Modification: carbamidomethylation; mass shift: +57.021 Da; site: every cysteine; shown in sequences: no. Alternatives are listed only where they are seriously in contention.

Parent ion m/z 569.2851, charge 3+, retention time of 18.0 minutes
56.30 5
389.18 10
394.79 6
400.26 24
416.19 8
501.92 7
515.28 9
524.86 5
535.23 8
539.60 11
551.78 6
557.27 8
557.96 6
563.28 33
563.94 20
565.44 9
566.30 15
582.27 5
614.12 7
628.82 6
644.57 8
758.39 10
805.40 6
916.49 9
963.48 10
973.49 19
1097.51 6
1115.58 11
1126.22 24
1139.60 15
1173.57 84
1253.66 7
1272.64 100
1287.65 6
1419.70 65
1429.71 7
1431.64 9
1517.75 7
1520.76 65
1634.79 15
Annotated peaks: -
Top candidate: unknown

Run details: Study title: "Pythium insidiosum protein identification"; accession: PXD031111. Organism of origin: Pythium sp. PV So7. The study profiles the secreted/extracellular proteome (secretome) of the human and animal pathogenic oomycete Pythium insidiosum, strain Pi-S, a clinical isolate. Cell-free culture filtrates from cultures grown at ambient (25 °C) and body (37 °C) temperature were analysed in duplicate to find temperature-responsive secreted proteins. Sample conditions: strain: Pi-S; material: cell-free culture filtrate; medium: Sabouraud dextrose broth; time: 7 days; treatment: 37 °C (body temperature). Enzyme: trypsin. Instrument | Bruker Daltonics micrOTOF series.